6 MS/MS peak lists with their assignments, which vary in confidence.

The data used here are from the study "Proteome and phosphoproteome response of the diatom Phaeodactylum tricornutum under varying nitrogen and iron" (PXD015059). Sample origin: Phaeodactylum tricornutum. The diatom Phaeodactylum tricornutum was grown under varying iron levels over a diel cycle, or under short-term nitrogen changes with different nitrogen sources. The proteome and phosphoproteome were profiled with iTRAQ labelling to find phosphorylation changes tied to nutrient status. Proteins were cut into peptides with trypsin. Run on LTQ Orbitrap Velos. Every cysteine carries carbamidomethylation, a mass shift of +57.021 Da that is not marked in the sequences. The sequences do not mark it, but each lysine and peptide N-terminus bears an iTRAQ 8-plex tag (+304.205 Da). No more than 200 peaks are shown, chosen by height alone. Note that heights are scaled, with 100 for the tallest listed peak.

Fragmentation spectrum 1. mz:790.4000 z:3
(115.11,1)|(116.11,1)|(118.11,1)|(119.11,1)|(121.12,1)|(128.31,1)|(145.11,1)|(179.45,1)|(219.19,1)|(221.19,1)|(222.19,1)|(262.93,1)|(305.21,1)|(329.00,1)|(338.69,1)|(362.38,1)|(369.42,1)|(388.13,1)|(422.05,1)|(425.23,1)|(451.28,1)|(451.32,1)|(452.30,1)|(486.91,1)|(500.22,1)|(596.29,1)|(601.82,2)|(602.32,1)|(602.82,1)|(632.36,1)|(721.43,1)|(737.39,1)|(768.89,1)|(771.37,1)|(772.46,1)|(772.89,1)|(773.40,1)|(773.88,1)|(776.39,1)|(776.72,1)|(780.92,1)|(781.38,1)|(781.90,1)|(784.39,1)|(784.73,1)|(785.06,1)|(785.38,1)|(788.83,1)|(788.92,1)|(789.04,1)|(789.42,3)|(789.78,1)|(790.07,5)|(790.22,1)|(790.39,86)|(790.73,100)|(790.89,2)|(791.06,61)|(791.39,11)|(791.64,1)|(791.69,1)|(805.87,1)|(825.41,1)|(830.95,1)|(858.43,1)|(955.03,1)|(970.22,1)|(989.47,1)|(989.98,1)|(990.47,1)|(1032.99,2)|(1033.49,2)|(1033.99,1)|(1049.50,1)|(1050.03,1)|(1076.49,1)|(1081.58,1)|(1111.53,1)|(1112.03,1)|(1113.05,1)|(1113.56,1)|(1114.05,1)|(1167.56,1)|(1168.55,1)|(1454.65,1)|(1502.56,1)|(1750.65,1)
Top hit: not identified

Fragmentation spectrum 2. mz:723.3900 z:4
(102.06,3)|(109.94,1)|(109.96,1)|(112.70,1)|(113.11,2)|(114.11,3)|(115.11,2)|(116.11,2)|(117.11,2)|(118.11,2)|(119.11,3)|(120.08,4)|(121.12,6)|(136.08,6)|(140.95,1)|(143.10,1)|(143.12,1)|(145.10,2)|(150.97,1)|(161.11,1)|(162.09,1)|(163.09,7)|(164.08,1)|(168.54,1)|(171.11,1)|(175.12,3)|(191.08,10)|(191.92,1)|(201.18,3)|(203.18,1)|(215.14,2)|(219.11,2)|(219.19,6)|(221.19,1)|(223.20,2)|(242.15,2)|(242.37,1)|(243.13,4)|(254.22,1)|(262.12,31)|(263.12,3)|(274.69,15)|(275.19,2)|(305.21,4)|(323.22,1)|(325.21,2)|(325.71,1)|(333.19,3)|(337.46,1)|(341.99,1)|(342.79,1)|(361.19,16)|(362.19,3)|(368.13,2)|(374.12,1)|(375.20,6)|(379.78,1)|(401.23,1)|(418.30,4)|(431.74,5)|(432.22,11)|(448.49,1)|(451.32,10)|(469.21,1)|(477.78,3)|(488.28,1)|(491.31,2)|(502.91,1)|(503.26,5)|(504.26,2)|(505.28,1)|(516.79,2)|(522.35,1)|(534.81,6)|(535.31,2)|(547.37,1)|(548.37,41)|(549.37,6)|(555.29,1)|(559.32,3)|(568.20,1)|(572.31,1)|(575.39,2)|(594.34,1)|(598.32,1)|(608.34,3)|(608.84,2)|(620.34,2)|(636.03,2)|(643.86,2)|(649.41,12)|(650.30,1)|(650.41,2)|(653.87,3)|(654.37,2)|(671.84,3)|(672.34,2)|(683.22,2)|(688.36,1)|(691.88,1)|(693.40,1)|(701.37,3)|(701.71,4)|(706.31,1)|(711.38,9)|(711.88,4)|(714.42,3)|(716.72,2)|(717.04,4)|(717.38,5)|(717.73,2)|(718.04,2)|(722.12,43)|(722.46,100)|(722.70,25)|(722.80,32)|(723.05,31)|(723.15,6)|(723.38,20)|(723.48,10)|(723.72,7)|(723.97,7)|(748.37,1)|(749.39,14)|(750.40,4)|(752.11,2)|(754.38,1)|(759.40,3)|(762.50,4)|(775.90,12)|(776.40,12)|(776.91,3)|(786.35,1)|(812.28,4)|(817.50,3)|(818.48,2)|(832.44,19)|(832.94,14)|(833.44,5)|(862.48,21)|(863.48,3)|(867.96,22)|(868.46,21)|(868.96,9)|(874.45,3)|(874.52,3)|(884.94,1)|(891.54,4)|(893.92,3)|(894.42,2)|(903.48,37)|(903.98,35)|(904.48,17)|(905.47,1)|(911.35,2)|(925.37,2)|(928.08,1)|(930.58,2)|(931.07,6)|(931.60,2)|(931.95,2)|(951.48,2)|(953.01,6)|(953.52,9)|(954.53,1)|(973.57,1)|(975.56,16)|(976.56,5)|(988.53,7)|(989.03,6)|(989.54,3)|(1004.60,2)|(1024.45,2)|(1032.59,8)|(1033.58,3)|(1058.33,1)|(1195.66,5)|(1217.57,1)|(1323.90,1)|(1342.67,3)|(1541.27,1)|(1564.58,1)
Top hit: SVEELIGYM[Oxidation]AEDEVIEITPK via the M+1 peak
Assignment confidence: almost certain
Modifications: oxidation on M9
Chemical formula: C114[13C]14H209N27[15N]2O43S
Calculated mass: 2888.5190 Da
Peak labels: Imm-E 102.06; tag reporter 113.11; tag reporter 114.11; tag reporter 115.11; tag reporter 116.11; tag reporter 117.11; tag reporter 118.11; tag reporter 119.11; tag reporter 121.12; Imm-Y 136.08; y2++ 274.69; y2++ M+1 275.19; intact tag 305.21; y3++ 325.21; internal-EDE 374.12; y1 451.32; b2 491.31; y2 548.37; y2 M+1 549.37; b3 620.34; y3 649.41; y3 M+1 650.41; b4 749.39; b4 M+1 750.40; y4 762.50; b5 862.48; b5 M+1 863.48; y5-NH3 874.52; y5 891.54; b6 975.56; b7 1032.59; b7 M+1 1033.58; b8 1195.66; b9 1342.67

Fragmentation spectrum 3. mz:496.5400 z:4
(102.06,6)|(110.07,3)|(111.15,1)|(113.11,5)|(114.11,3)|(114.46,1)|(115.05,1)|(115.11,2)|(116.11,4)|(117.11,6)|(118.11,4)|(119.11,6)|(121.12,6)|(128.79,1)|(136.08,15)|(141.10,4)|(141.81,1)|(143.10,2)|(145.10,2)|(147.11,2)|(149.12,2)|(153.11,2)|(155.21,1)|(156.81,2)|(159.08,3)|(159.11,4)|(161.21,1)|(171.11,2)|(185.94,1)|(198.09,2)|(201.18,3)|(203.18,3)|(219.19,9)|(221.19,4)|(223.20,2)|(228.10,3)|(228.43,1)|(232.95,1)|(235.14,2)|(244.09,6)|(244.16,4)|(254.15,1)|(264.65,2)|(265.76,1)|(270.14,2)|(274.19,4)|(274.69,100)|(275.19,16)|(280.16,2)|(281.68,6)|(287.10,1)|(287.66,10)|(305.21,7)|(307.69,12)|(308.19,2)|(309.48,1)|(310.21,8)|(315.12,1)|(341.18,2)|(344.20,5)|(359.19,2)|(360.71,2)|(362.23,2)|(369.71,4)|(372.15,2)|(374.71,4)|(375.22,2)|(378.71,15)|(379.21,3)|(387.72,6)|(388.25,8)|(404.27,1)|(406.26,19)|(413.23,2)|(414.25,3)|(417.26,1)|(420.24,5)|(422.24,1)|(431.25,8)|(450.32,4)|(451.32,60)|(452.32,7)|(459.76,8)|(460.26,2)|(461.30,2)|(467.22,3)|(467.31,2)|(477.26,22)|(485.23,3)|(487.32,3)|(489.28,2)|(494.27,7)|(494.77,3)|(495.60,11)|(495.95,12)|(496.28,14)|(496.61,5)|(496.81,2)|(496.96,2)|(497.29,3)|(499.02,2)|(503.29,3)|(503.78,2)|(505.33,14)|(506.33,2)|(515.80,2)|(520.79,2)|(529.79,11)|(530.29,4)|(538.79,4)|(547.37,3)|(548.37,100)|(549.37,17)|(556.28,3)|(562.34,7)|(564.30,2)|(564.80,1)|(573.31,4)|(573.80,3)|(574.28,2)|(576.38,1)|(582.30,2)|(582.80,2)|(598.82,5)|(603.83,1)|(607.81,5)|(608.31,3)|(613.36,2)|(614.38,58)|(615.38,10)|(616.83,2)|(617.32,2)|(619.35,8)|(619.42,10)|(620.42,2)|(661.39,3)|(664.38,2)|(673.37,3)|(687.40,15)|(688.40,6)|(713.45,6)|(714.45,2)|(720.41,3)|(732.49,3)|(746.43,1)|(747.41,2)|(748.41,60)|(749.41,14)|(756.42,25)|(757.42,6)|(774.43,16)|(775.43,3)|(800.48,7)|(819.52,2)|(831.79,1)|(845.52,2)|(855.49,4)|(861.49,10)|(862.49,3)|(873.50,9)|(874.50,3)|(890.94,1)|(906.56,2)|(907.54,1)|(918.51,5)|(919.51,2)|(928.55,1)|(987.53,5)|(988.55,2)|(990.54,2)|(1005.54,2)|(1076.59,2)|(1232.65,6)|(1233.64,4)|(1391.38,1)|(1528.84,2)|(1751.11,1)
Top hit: TVGGEIGSASSLAPK via the M+1 peak
Assignment confidence: almost certain
Modifications: only the fixed ones
Chemical formula: C72[13C]14H148N22[15N]2O28
Calculated mass: 1981.1305 Da
Peak labels: Imm-E 102.06; tag reporter 113.11; tag reporter 114.11; internal-GG 115.05; tag reporter 115.11; tag reporter 116.11; tag reporter 117.11; tag reporter 118.11; tag reporter 119.11; tag reporter 121.12; internal-SA 159.08; internal-IG 171.11; internal-GGE 244.09; y2++ 274.69; y2++ M+1 275.19; intact tag 305.21; y3++ 310.21; internal-ASSL 359.19; b1 406.26; y1 451.32; y1 M+1 452.32; b2-H2O 487.32; b2 505.33; b2 M+1 506.33; y2 548.37; y2 M+1 549.37; b3 562.34; y11-H2O++ 673.37; a5 720.41; y4 732.49; b5 748.41; b5 M+1 749.41; y5 819.52; b6 861.49; b6 M+1 862.49; y6 906.56; b7 918.51; b7 M+1 919.51; b8-H2O 987.53; b8-H2O M+1 988.55; b8 1005.54; b9 1076.59; b11-H2O 1232.65

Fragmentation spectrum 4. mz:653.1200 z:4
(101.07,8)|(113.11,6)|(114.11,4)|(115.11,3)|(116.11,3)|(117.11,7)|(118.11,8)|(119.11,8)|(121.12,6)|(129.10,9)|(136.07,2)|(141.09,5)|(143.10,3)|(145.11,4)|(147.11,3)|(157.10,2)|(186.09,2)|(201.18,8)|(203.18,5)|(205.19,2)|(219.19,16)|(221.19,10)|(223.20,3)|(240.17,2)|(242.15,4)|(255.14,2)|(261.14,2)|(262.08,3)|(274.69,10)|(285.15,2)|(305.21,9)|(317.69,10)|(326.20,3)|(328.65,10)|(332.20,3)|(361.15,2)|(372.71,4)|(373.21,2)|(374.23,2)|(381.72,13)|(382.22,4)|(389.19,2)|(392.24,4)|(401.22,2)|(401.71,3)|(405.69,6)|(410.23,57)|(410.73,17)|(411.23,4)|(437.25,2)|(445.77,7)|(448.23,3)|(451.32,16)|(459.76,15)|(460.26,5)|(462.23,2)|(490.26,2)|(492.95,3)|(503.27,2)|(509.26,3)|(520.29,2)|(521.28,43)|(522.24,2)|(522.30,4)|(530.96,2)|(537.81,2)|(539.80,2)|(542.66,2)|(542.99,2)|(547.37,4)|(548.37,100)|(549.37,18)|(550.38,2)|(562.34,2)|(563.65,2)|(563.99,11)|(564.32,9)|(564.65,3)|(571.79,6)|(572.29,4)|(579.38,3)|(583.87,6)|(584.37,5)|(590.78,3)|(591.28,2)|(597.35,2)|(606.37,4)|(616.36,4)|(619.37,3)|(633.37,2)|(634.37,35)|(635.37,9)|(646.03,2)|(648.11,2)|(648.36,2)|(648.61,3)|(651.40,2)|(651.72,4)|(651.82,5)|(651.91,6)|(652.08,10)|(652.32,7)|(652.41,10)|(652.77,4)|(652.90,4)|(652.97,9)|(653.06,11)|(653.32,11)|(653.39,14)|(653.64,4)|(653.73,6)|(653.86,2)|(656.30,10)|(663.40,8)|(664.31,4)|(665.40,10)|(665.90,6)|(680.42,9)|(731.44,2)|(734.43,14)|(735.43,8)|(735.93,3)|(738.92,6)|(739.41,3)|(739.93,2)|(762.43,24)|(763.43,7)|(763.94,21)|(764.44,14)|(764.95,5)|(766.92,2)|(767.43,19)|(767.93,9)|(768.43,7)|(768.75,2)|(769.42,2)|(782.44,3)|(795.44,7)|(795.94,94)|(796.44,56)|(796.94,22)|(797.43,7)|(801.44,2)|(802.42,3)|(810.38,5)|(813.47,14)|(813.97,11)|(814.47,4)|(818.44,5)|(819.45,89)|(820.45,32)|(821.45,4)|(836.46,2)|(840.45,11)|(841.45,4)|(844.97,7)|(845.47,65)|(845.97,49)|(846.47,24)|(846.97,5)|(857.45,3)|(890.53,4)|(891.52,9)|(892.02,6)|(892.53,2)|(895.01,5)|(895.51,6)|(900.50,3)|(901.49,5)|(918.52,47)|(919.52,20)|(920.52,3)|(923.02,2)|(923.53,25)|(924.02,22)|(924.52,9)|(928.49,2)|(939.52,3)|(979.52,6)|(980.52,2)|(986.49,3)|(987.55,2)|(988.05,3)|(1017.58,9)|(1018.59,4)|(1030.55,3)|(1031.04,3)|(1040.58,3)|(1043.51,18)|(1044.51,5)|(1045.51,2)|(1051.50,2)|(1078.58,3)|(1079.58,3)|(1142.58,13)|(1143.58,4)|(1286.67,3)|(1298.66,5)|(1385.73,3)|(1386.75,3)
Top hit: SELQGVVGGM[Oxidation]YKADPK via the M+2 peak
Assignment confidence: almost certain
Modifications: oxidation on M10
Chemical formula: C94[13C]21H191N28[15N]3O34S
Calculated mass: 2606.4506 Da
Peak labels: Imm-Q 101.07; tag reporter 113.11; tag reporter 114.11; tag reporter 115.11; tag reporter 116.11; tag reporter 117.11; tag reporter 118.11; tag reporter 119.11; tag reporter 121.12; internal-GV-CO 129.10; Imm-Y 136.07; internal-GV 157.10; internal-QG 186.09; internal-LQ 242.15; internal-GGM[Oxidation] 262.08; y2++ 274.69; internal-QGV 285.15; intact tag 305.21; y3++ 332.20; internal-VGGM[Oxidation] 361.15; b1 392.24; y1 451.32; y7+++ 492.95; b2-H2O 503.27; b2 521.28; y9+++ 530.96; y2 548.37; y2 M+1 549.37; y10+++ 563.99; y10+++ M+1 564.32; y10+++ M+2 564.65; y5++ 583.87; y5++ M+1 584.37; a3 606.37; b3-H2O 616.36; internal-KAD 619.37; b3 634.37; b3 M+1 635.37; parent-H2O++++ 648.11; parent-NH3++++ 648.36; parent-NH3++++ M+1 648.61; y3 663.40; y6++ 665.40; y6++ M+1 665.90; y4 734.43; y8-CH4SO++ 735.43; y8-CH4SO++ M+1 735.93; y7++ 738.92; b4 762.43; b4 M+1 763.43; y9-CH4SO++ 763.94; y9-CH4SO++ M+1 764.44; y9-CH4SO++ M+2 764.95; y8++ 767.43; y8++ M+1 767.93; y8++ M+2 768.43; internal-YKAD 782.44; y9++ 795.94; y9++ M+1 796.44; y9++ M+2 796.94; y9++ M+3 797.43; b5-H2O 801.44; b5-NH3 802.42; y10-CH4SO++ 813.47; y10-CH4SO++ M+1 813.97; y10-CH4SO++ M+2 814.47; b5 819.45; b5 M+1 820.45; b5 M+2 821.45; y10-H2O++ 836.46; y10++ 845.47; y10++ M+1 845.97; y10++ M+2 846.47; y10++ M+3 846.97; a6 890.53; y12-CH4SO++ 891.52; y12-CH4SO++ M+1 892.02; y12-CH4SO++ M+2 892.53; y11++ 895.01; y11++ M+1 895.51; b6-H2O 900.50; b6-NH3 901.49; b6 918.52; b6 M+1 919.52; b6 M+2 920.52; y12++ 923.53; y13++ 987.55; y13++ M+1 988.05; b7 1017.58; b7 M+1 1018.59; b14++ 1030.55; b14++ M+1 1031.04

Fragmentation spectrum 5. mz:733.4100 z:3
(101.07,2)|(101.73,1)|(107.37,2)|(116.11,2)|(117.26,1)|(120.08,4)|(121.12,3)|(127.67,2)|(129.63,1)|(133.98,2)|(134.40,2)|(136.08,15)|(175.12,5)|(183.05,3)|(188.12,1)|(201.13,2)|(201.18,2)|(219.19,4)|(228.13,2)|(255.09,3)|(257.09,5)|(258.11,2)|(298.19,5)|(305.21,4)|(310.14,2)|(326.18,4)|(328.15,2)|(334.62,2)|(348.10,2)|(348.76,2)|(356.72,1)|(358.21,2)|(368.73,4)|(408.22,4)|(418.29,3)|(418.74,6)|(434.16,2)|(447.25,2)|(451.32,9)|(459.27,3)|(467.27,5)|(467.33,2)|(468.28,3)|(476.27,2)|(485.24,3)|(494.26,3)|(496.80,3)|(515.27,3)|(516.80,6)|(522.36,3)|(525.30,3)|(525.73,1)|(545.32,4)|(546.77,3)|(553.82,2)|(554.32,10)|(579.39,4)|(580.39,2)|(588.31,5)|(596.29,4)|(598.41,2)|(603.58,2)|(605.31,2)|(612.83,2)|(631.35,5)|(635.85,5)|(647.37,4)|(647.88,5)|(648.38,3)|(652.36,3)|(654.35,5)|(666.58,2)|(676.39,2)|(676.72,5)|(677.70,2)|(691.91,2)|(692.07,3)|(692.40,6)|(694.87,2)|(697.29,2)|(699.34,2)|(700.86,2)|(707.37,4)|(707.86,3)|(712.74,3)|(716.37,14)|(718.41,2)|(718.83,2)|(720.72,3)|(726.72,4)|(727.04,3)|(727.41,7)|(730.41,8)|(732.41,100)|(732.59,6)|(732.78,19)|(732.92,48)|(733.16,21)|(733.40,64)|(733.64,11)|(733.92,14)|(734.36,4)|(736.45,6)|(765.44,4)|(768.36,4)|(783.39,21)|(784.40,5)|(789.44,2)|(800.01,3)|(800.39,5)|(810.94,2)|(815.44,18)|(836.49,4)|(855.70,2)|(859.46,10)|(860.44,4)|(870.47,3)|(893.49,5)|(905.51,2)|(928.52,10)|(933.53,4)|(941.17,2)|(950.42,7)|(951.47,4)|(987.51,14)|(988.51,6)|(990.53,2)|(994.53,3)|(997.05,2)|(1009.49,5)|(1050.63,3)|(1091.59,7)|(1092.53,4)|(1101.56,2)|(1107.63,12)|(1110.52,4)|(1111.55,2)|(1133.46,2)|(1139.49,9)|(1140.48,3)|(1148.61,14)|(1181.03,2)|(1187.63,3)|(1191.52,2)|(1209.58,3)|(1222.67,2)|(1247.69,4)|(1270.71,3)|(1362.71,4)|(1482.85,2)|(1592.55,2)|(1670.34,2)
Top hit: ISM[Dioxidation]LAVVGYLVQENGIR
Assignment confidence: highly likely
Modifications: dioxidation on M3
Chemical formula: C90[13C]7H164N25[15N]O29S
Calculated mass: 2197.2083 Da
Peak labels: Imm-Q 101.07; tag reporter 116.11; tag reporter 121.12; Imm-Y 136.08; y1 175.12; intact tag 305.21; y7++ 408.22; b1 418.29; y4 459.27; y5 588.31; y6-NH3 699.34; y6 716.37; parent-H2O+++ 727.41; y7 815.44; y8 928.52; b6-H2O 933.53; b7 1050.63; y9 1091.59; b8 1107.63; y10 1148.61; y11 1247.69; b9 1270.71; b11 1482.85

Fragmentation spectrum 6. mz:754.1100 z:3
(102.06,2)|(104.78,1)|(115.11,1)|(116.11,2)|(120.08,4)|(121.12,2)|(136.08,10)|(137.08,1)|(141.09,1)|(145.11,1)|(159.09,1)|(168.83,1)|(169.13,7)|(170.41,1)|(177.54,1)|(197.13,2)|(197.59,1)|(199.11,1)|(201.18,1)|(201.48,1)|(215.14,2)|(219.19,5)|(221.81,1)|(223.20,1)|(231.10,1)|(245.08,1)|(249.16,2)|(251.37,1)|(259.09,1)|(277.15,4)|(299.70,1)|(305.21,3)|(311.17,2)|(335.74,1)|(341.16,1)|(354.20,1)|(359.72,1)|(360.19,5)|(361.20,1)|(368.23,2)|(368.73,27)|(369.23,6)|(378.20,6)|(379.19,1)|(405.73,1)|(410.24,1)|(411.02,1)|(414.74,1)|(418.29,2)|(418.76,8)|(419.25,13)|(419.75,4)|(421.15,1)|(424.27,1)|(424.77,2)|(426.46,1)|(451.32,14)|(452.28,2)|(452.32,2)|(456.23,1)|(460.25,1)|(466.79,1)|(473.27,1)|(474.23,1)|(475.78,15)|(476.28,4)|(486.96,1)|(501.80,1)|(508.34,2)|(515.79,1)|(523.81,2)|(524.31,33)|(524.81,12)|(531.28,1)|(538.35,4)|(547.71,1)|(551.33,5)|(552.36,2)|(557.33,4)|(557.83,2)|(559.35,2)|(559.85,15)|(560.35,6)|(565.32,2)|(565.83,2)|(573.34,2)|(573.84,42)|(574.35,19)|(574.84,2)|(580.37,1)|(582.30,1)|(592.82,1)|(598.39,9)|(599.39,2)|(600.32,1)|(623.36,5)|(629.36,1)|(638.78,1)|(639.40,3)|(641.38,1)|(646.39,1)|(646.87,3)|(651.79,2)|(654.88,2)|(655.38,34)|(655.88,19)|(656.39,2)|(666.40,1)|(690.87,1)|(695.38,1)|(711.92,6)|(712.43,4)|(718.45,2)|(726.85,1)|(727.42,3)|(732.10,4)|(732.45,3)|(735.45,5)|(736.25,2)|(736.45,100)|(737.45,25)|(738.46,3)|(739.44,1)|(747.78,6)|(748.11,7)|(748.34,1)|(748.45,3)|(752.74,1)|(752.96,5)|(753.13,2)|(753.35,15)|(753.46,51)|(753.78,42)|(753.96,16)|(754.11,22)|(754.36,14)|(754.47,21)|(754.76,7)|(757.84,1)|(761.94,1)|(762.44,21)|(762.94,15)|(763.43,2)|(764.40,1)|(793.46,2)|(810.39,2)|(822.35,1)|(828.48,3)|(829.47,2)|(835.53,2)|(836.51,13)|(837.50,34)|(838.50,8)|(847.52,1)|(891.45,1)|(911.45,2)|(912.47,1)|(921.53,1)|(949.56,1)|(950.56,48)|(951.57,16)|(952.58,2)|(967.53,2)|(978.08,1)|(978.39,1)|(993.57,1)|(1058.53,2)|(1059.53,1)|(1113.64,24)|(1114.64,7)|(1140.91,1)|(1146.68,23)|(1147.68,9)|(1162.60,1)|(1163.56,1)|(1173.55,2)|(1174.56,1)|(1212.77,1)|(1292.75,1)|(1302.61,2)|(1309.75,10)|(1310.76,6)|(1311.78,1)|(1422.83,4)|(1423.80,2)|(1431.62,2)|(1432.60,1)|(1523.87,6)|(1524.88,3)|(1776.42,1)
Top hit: LFTAVNPVYITPTSK via the M+1 peak
Assignment confidence: almost certain
Modifications: only the fixed ones
Chemical formula: C92[13C]14H171N23[15N]2O28
Calculated mass: 2258.3136 Da
Peak labels: tag reporter 115.11; tag reporter 116.11; tag reporter 121.12; Imm-Y 136.08; Imm-Y M+1 137.08; internal-PV-CO 169.13; internal-PV 197.13; internal-TP 199.11; internal-IT 215.14; internal-YI-CO 249.16; internal-YI 277.15; intact tag 305.21; internal-VNP 311.17; y4-H2O++ 359.72; internal-PVY 360.19; internal-PVY M+1 361.20; y4++ 368.73; y4++ M+1 369.23; internal-YIT 378.20; y5-H2O++ 410.24; b1 418.29; y5++ 419.25; y5++ M+1 419.75; y1 451.32; y1 M+1 452.32; y6-H2O++ 466.79; internal-PVYI 473.27; internal-NPVY 474.23; y2 538.35; y7++ 557.33; y7++ M+1 557.83; y3 639.40; y9-NH3++ 646.87; y9++ 655.38; y9++ M+1 655.88; y9++ M+2 656.39; b3 666.40; y4-H2O 718.45; y4 736.45; y4 M+1 737.45; y4 M+2 738.46; parent-H2O+++ 747.78; parent-H2O+++ M+1 748.11; parent-H2O+++ M+2 748.45; parent+++ 753.78; parent+++ M+1 754.11; y11++ 761.94; y11++ M+1 762.44; y11++ M+2 762.94; b5 836.51; y5 837.50; y5 M+1 838.50; y14++ 921.53; b6 950.56; b6 M+1 951.57; y7 1113.64; y7 M+1 1114.64; b8 1146.68; b8 M+1 1147.68; y9-NH3 1292.75; b9 1309.75; b9 M+1 1310.76; b10 1422.83; y10 1423.80; b11 1523.87; b11 M+1 1524.88